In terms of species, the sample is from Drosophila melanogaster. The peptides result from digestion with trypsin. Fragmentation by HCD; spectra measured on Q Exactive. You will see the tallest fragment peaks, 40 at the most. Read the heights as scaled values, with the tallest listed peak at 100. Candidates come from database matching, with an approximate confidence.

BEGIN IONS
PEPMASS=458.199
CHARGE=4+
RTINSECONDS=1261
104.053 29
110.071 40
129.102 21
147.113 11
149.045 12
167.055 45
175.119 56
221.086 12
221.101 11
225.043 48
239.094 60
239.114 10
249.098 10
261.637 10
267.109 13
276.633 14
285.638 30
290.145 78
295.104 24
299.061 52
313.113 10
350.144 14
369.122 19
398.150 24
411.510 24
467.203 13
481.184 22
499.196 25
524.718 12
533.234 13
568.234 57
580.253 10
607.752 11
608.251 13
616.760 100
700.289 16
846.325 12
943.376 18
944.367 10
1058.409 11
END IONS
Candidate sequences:
1. MEHTVPSDREDQDDR, probability 0.99
Theoretical neutral mass: 1828.7646 Da
Intensity explained: 58%
Backbone bonds with an ion: 9 of 14
Peaks accounted for: y1 175.119 | y2 290.145 | y4 533.234 | y7^2+ 467.203 | y8^2+ 524.718 | y8^3+ 350.144 | y9^2+ 568.234 | y10^2+ 616.760 | y10^3+ 411.510 | b3 398.150 | b4 499.196 | y10-H2O^2+ 607.752 | y10-NH3^2+ 608.251 | b4-H2O 481.184 | b5-H2O 580.253 | HT internal 239.114 | EH-H2O internal 249.098 | EH internal 267.109 | PSDRED internal 700.289 | M immonium 104.053 | H immonium 110.071